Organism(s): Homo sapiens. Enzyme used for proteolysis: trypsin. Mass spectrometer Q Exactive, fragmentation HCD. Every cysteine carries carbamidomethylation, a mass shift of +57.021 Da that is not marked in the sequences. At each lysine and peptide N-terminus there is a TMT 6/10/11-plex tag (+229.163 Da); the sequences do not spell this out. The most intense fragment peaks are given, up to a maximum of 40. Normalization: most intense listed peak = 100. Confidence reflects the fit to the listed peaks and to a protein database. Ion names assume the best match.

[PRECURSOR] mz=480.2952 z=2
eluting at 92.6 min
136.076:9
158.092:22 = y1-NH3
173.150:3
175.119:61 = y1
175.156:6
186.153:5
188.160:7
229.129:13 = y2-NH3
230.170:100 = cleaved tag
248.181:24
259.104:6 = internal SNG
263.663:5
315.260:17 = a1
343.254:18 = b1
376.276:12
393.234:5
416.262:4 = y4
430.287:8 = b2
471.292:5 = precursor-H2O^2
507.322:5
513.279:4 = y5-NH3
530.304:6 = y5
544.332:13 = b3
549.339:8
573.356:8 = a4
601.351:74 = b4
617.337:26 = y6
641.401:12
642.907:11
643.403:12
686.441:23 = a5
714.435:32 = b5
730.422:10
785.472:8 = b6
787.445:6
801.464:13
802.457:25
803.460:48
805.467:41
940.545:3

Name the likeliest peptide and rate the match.
LSNGLAR [99%]